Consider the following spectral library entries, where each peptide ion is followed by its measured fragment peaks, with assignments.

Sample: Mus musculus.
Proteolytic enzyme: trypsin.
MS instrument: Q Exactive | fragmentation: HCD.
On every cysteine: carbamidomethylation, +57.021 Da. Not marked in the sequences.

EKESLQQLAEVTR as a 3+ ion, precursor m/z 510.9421
120.081; 63
129.066; 170
129.103; 199
130.087; 27
136.076; 129
142.123; 61
143.118; 55
144.076; 29
146.092; 21
147.076; 21
147.113; 27
157.134; 61 = int(LA-28)
158.093; 125 = y1-17
169.135; 23
173.092; 53 = int(AE-28)
173.128; 171 = int(SL-28)
175.087; 51
175.103; 24
175.119; 424 = y1
183.113; 26 = int(SL-18)
183.149; 108
185.129; 57 = int(LA)
187.144; 999
195.113; 27
196.145; 30
197.129; 96
201.087; 143 = int(AE)
201.123; 172 = int(SL)
211.143; 30
214.156; 23 = int(LQ-28)
215.138; 120
222.124; 33
239.113; 26
240.099; 99
240.134; 190 = b2-18
241.132; 26
242.150; 72 = int(LQ)
253.130; 23
257.126; 30 = int(QQ)
258.145; 27 = b2
259.140; 164 = y2-17
271.152; 21
276.167; 134 = y2
284.160; 29
302.301; 22
308.160; 26
312.155; 72 = int(ESL-18)
314.171; 53 = int(LAE)
323.172; 30
329.182; 22 = int(SLQ)
330.164; 21 = int(ESL)
342.157; 28
349.179; 22 = b6-18^2
351.165; 128
358.208; 32 = y3-17
359.182; 108
369.174; 111 = b3-18
375.235; 307 = y3
387.185; 57 = b3
405.211; 23
456.207; 78 = b4-18
478.241; 87
480.209; 57
486.264; 62 = y4-18
504.277; 419 = y4
506.269; 20
524.281; 21
539.299; 24
541.299; 57
549.228; 30
551.282; 32
557.310; 45 = y5-18
567.239; 30
569.293; 139 = b5-18
570.288; 28 = b10-17^2
575.315; 920 = y5
586.312; 30
587.306; 54 = b5
589.280; 22
607.283; 126
662.831; 31
676.357; 33
688.399; 411 = y6
697.346; 81 = b6-18
715.356; 28 = b6
720.368; 75
763.375; 32
789.383; 69
799.430; 94 = y7-17
804.423; 21
807.400; 835
809.390; 21
816.455; 160 = y7
825.402; 27 = b7-18
826.394; 22 = b7-17
843.417; 27 = b7
910.463; 25
1044.542; 21
1045.561; 30
1046.555; 54
Estimated probability: 0.99

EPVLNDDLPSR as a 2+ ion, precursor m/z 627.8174
120.081; 390
129.103; 460
130.087; 211
131.081; 42
136.076; 765
141.102; 138
147.113; 201
155.082; 52
157.097; 53
157.134; 45
158.092; 199 = y1-17
159.076; 409
159.092; 113
167.081; 50
169.096; 109
169.133; 198
173.056; 48
173.093; 44
175.119; 853 = y1
181.096; 233
183.112; 48
185.092; 231
185.128; 48
185.165; 235
187.071; 45
197.129; 91
199.107; 111 = a2
203.103; 42
204.134; 157
209.088; 237
213.123; 162
213.159; 128
215.139; 123
218.143; 56
221.092; 127
221.128; 85
223.155; 110
227.103; 83 = b2
228.134; 154
231.113; 43
238.118; 100
240.134; 56
243.134; 90
251.151; 191
258.145; 623
262.153; 97 = y2
280.165; 266
284.159; 98
299.171; 42
304.161; 390
308.159; 98 = b3-18
322.187; 195
325.192; 124
342.177; 329 = y3-17
349.152; 171
350.150; 43
359.202; 675 = y3
362.182; 48
369.184; 188
372.226; 56
386.215; 318
393.250; 58
406.697; 345
433.203; 154
441.164; 47
442.213; 91
458.185; 93 = int(LNDD)
472.287; 999 = y4
500.254; 155
544.236; 42
549.267; 100
558.213; 44
562.248; 273
587.313; 447 = y5
670.352; 163
671.363; 267
675.331; 680
702.341; 359 = y6
703.331; 56
720.324; 47
721.315; 148
757.399; 346
758.398; 477
793.458; 50
799.355; 167 = y7-17
807.360; 100
812.389; 677
816.385; 800 = y7
827.360; 94
883.428; 799
904.460; 153
905.468; 393
912.427; 46
929.468; 477 = y8
940.437; 45
954.436; 100
960.558; 125
996.513; 397
1028.539; 179 = y9
1090.539; 51
Estimated probability: 0.99

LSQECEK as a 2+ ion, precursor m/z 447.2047
125.107; 37
128.107; 28
129.102; 400 = y1-18
130.087; 218 = y1-17
130.097; 27
131.118; 103
133.043; 77 = imm C(cam)
147.113; 321 = y1
155.118; 78
158.092; 122
159.092; 135
167.055; 30
169.076; 31
173.129; 297 = a2
175.119; 999
181.061; 38
198.088; 18
199.072; 64
201.124; 118 = b2
203.059; 66
213.086; 17
216.098; 168
216.133; 24
216.319; 76
218.150; 20
226.082; 28
227.114; 19
240.096; 26
240.133; 30
241.081; 32
246.126; 98
246.181; 35
247.152; 17
256.108; 67
257.098; 22
258.145; 146 = y2-18
262.085; 32
272.071; 67
273.134; 525
274.120; 220
275.115; 25
276.156; 88 = y2
283.117; 24 = y4^2
284.101; 80
288.170; 18
290.081; 120
300.113; 23
301.128; 104
302.322; 24
310.103; 28
318.123; 525
327.130; 23 = int(SQE-18)
328.113; 28
333.192; 167
335.150; 98
338.141; 94 = y5-18^2
345.138; 84 = int(SQE)
351.698; 22
357.224; 351
361.025; 150
375.133; 28
401.111; 92
413.194; 90
414.168; 19
430.209; 154
431.207; 215
436.185; 390 = y3
436.709; 29
439.165; 18
529.178; 25
533.273; 18
547.221; 181 = y4-18
565.226; 268 = y4
636.292; 22
675.278; 130 = y5-18
676.261; 327 = y5-17
693.288; 147 = y5
727.269; 40
762.318; 24 = y6-18
763.299; 42 = y6-17
780.319; 732 = y6
790.310; 26
805.970; 17
Estimated probability: 0.99

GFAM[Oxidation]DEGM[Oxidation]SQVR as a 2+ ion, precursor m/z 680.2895
120.081; 425 = imm F
127.087; 62
129.066; 201
129.103; 463
130.087; 179
133.043; 85
136.076; 191
138.055; 527
141.066; 66
147.112; 305
152.035; 51
155.082; 66
158.093; 150 = y1-17
169.061; 397
169.097; 42
171.113; 62
173.129; 172
175.119; 608 = y1
177.102; 669 = a2
181.098; 49
185.129; 62
185.165; 53
186.088; 464
187.088; 50 = b2-18
199.108; 54
201.122; 57
202.053; 195
205.097; 567 = b2
210.087; 46
217.158; 199
219.080; 53
228.135; 381
238.082; 88
248.070; 59
248.161; 52
255.109; 208
256.094; 75
257.160; 66 = y2-17
258.145; 96
273.119; 210
274.186; 103 = y2
275.170; 58
276.134; 519 = b3
282.182; 64
297.155; 88
299.212; 47
303.214; 257
307.142; 332
323.171; 66
346.209; 84
349.209; 53
402.245; 55 = y3
405.746; 87
408.186; 49
443.260; 478
458.296; 52
478.728; 52
489.276; 322 = y4
496.268; 53
510.731; 57
514.243; 101
529.311; 392
535.264; 49
539.308; 74
556.345; 70
566.328; 58
599.302; 49
603.254; 74
622.297; 188
622.839; 194
629.338; 653 = y6-64
639.385; 68
642.391; 70
669.283; 82
672.313; 96
693.339; 434 = y6
754.413; 64
758.380; 460 = y7-64
769.367; 176
810.482; 856
822.380; 296 = y7
855.405; 50
856.389; 92
869.439; 345
873.406; 999 = y8-64
911.530; 52
919.409; 62 = y8-18
920.401; 80
932.366; 63
937.410; 507 = y8
940.338; 54
956.448; 231
982.520; 94
983.507; 59
1008.585; 250
1016.434; 65
1020.442; 250 = y9-64
1027.476; 103
1069.556; 427
1337.573; 205
Estimated probability: 0.99

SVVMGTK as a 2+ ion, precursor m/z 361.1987
120.081; 125
129.102; 362 = y1-18
130.066; 37
130.087; 222 = y1-17
132.081; 126
133.042; 29
136.076; 639
147.113; 361 = y1
155.118; 349
157.661; 27
158.093; 132
159.077; 101
159.092; 150
159.113; 999 = a2
160.078; 37
170.060; 337
175.119; 460
187.072; 57
187.108; 156 = b2
187.144; 33
195.077; 40
197.129; 46
203.121; 208
204.135; 67
213.087; 46
216.101; 54
226.118; 53
231.096; 38
231.118; 39
234.144; 56
239.113; 29
248.160; 122 = y2
286.148; 49
287.172; 36 = y3-18
302.300; 54
302.332; 30
303.209; 62
305.182; 189 = y3
331.197; 50
405.207; 53
408.718; 31
417.256; 226
436.223; 154 = y4
489.258; 37
493.242; 32
516.239; 49
530.340; 58
534.250; 73
535.294; 221 = y5
659.381; 43
Estimated probability: 0.98